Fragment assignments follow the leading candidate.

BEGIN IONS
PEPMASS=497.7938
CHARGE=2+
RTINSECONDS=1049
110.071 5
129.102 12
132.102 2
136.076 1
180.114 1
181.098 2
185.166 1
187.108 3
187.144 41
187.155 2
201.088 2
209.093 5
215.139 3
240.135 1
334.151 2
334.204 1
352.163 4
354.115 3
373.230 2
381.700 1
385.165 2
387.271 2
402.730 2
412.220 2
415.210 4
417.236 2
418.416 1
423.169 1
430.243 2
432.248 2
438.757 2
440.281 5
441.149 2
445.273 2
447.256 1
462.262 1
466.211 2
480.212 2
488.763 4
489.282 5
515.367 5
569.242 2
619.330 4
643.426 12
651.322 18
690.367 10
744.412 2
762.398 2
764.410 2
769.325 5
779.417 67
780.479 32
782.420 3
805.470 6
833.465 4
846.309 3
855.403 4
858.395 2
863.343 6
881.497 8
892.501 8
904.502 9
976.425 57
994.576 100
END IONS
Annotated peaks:
y1 +L: 132.102
y3 +RV: 387.271
y4 +K: 515.367
y5 +Q: 643.426
y6 +H: 780.479
y7++ +V: 440.281
b3 +DVH: 352.163
b6 +QKR: 764.410
b7++ +V: 432.248
b3-H2O: 334.151
a2: 187.108
precursor-NH3++: 489.282
precursor: 994.576
imm H: 110.071
Hits:
- DVHQKRVL (99%)
Modifications: none
Formula: C43H75N15O12
Bonds covered: 7 of 7
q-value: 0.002
Species: Homo sapiens
Observed mass: 993.573 Da
Order taken from the database: none
Likely co-fragmented peptide: TLKNRGYAA (2+), giving b2 215.139, y6 651.322, y7 779.417, b7 833.465, y8 892.501, b8 904.502

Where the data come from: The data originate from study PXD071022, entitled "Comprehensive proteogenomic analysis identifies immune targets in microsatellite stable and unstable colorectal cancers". Sampled organism(s): Homo sapiens. No protease was used to prepare these peptides. Measured on Orbitrap Ascend.